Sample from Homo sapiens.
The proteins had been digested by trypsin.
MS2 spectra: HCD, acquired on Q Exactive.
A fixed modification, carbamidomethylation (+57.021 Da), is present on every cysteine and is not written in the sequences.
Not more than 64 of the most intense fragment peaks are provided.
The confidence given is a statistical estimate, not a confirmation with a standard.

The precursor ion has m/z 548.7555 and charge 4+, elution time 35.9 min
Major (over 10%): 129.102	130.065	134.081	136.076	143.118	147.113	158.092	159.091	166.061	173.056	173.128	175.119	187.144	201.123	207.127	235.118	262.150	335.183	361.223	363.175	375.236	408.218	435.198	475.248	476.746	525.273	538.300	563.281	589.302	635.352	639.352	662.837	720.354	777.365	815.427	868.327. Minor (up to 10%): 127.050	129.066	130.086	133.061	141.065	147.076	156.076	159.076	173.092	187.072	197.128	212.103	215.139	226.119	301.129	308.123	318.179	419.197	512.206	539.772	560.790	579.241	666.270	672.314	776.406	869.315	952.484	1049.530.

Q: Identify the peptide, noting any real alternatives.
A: GDYKDSSDFGAPHPQ(+0.98)VQ(+0.98)SVR (95%)

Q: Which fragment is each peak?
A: 129.066 is int(GA), 136.076 is immonium Y, 158.092 is y1-NH3+, 173.056 is b2+, 175.119 is y1+, 226.119 is int(GAP), 235.118 is int(PH), 308.123 is a3+, 361.223 is y3+, 363.175 is int(GAPH), 408.218 is y7++, 476.746 is y8++, 525.273 is y9++, 560.790 is y10++, 579.241 is b5+, 589.302 is y11++, 662.837 is y12++, 666.270 is b6+, 720.354 is y13++, 815.427 is y7+, 868.327 is b8+, 952.484 is y8+, 1049.530 is y9+

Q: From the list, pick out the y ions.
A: y1, y3, y7, y8, y9, y10, y11, y12 and y13.

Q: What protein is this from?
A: Beta-crystallin B2 (CRYBB2, P43320), residues 169 to 188.

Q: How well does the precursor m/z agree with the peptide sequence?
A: The mass error is +5.1 ppm, as the calculated m/z is 548.7527.

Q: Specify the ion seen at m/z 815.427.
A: Ion: y7+. m/z: 815.427. Corresponds to the last 7 residues (PQVQSVR), charge 1+.